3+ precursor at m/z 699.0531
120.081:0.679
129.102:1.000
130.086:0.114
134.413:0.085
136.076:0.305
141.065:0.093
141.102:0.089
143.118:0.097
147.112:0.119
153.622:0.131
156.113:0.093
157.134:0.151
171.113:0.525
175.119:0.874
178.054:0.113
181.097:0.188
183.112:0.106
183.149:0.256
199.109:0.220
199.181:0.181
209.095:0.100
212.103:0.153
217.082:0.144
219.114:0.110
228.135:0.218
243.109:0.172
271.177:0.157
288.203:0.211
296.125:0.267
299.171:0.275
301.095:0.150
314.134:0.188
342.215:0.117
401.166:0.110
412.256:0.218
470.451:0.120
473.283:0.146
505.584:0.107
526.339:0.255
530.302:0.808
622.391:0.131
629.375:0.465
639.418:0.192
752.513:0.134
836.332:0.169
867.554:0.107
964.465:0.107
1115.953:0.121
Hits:
1. KVNAILINPTDSEAVGNAIR (prob. 0.90)
Theoretical neutral mass: 2094.1433 Da; Backbone bonds with an ion: 9 of 19; Stretches of unproven order: K1-N3, A4-I5, N8-A14, N17-A18
Matched peaks: 175.119 (y1) | 228.135 (internal-AVG) | 243.109 (internal-GNA) | 271.177 (y2-17) | 288.203 (y2) | 296.125 (internal-PTD-18) | 299.171 (internal-NAI) | 314.134 (internal-PTD) | 342.215 (b3) | 401.166 (internal-PTDS) | 412.256 (internal-NAIL) | 473.283 (y4) | 526.339 (b5) | 530.302 (y5) | 622.391 (b6-17) | 629.375 (y6) | 639.418 (b6) | 752.513 (b7)

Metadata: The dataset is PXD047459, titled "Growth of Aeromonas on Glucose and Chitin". The study covers Aeromonas bestiarum and Aeromonas rivuli. Two Aeromonas strains found in drinking water distribution systems were grown in biological triplicate shake flasks on M9 minimal medium with either glucose or amorphous chitin as the sole carbon (and, for chitin, nitrogen) source. Cell pellets and culture supernatants (secretome) were harvested at the growth plateau and analysed by label-free quantitative shotgun proteomics. The aim was to find the enzymes, transporters and pathways used to degrade and use chitin. Conditions of this sample: strain: DSM 13956; material: culture supernatant (secretome); medium: M9 minimal medium with amorphous chitin 0.5 g/L. Enzyme: trypsin. Note that the data were acquired on Q Exactive HF with HCD fragmentation.